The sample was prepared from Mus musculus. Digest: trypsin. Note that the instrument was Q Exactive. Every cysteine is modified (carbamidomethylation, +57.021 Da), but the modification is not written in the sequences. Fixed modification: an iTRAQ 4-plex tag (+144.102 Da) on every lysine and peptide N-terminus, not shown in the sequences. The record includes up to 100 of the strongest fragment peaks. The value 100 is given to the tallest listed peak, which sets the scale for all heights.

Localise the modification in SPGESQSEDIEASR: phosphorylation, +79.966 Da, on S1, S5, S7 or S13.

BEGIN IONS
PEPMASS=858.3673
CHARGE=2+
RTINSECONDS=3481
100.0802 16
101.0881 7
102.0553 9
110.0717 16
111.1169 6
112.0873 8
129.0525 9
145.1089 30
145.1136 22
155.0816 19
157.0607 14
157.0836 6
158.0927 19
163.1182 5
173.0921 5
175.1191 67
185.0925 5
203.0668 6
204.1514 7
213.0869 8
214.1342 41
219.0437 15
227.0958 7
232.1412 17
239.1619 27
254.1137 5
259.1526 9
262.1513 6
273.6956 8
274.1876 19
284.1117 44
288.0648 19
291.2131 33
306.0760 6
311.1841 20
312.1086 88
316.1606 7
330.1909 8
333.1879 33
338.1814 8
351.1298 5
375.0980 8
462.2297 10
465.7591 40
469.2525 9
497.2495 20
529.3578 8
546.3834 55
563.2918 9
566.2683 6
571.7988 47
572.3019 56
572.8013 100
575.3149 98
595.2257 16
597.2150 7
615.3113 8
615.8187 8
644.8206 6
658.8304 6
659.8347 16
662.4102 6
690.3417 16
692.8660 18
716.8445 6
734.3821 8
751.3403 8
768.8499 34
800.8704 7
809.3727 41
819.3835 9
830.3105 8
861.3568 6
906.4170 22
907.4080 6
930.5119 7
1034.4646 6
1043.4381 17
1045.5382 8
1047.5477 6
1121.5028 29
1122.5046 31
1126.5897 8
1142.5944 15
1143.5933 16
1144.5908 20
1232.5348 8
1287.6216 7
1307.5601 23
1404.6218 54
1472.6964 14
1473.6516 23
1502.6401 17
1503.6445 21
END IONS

With the modification on S1 there is a fit to b1 at 312.1086, y10 at 1121.5028 and y13 at 1404.6218; with it on S5 there is not. The observation of b1 at 312.1086, y10 at 1121.5028 and y13 at 1404.6218 is consistent with S1 and inconsistent with S7. Judged by b1 at 312.1086, y5 at 575.3149 and y13 at 1404.6218, the fit is to S1 and not to S13. The site of modification is S1; the peptide is S(ph)PGESQSEDIEASR.

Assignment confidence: 99%
Marked peaks: imm E = 102.06, imm R-17 = 112.09, intact tag = 145.11, y1-17 = 158.09, y1 = 175.12, y2 = 262.15, a1 = 284.11, b2-98 = 311.18, b1 = 312.11, y3-17 = 316.16, y3 = 333.19, y4 = 462.23, b4-98 = 497.25, y5 = 575.31, b4 = 595.23, y6 = 690.34, prec-98^2+ = 809.37, y7 = 819.38, y8 = 906.42, b9-98 = 1043.44, y10 = 1121.50, y10 isotope = 1122.50, y11-18 = 1232.53, y12 = 1307.56, y13 = 1404.62